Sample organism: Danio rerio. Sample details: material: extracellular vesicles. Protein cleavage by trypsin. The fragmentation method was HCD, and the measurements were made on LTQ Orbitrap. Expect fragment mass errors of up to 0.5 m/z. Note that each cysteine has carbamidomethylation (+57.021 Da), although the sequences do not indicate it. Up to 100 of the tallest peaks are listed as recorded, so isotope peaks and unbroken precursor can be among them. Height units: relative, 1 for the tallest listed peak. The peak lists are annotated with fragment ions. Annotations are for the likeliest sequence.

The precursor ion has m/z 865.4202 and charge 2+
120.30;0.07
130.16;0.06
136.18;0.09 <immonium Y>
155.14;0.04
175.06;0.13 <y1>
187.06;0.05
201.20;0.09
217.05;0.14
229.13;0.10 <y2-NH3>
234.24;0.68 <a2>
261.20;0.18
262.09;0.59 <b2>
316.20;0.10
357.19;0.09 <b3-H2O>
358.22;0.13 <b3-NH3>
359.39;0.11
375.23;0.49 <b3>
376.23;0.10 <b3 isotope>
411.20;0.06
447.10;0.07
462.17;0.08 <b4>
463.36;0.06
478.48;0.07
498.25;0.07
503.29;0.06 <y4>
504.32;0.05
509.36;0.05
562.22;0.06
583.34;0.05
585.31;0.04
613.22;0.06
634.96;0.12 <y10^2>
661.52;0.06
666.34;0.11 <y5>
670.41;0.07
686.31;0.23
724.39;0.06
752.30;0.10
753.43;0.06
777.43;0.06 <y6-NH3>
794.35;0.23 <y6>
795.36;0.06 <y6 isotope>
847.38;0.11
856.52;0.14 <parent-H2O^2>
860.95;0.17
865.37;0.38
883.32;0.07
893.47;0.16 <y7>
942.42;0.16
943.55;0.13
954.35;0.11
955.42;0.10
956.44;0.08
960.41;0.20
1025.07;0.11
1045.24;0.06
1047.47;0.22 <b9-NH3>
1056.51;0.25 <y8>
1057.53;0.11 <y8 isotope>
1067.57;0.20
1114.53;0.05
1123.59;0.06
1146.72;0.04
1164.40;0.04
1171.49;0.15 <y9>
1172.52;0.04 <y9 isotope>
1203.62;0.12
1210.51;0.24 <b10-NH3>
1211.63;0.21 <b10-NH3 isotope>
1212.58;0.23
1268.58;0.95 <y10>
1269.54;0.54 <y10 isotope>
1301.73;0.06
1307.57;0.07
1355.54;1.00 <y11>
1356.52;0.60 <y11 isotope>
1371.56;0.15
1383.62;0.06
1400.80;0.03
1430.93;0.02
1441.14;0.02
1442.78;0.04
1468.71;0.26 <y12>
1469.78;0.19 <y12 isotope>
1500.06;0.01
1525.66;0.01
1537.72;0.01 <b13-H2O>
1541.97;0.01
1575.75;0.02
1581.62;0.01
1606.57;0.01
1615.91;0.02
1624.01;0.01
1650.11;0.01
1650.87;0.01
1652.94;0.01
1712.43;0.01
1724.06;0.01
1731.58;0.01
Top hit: NFISPDYVQYWAAR (firm)
Molecular formula: C82H112N20O22
Calculated monoisotopic mass: 1728.8260 Da
Precursor mass error: -0.1 ppm
Explained intensity: 62%
Bonds covered: 10 of 13
Protein: Glycerophosphodiester phosphodiesterase 1 (gde1, Q7ZUV3)
Location: 281-294